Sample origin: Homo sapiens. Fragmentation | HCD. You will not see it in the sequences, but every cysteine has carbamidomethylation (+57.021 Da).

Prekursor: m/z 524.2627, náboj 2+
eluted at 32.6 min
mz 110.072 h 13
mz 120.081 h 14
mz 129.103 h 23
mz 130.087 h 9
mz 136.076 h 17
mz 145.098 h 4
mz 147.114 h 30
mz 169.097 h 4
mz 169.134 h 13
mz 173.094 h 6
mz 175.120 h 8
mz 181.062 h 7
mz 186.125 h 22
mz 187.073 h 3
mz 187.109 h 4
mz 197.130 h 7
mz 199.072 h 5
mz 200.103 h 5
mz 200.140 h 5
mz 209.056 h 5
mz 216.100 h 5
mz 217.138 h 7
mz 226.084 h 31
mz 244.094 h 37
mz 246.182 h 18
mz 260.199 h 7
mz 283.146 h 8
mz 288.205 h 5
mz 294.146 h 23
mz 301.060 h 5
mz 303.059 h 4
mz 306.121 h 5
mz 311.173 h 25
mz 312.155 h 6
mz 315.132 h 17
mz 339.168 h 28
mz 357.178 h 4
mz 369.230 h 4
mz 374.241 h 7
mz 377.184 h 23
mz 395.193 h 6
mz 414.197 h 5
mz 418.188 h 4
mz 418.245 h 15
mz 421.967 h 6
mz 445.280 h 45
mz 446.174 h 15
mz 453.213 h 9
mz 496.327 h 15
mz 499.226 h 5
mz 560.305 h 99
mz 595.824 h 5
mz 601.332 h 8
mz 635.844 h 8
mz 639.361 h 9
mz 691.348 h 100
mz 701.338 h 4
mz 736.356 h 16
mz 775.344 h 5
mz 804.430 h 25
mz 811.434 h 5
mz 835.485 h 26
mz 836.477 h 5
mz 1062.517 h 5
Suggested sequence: ENLMDAQVK (near certain, 99%)
Formula: C43H74N12O16S; Calculated mass: 1046.5066 Da; Precursor mass error: +4.0 ppm; Cleavages seen: 7 of 8; From protein: T-complex protein 1 subunit theta (CCT8, P50990); Residues: 273-281; Precursor neutral mass: 1046.511 Da
Ion assignments: y6 at 691.35 | y5 at 560.31 | y4 at 445.28 | b2 at 244.09 | b2-18 at 226.08 | y1 at 147.11 | b3-18 at 339.17 | y7 at 804.43 | y1-18 at 129.10 | y2 at 246.18 | internal-DAQ at 315.13 | internal-MDAQ at 446.17 | y1-17 at 130.09 | y3 at 374.24 | internal-DAQV at 414.20 | a2 at 216.10 | internal-AQ at 200.10 | b3 at 357.18 | internal-DA at 187.07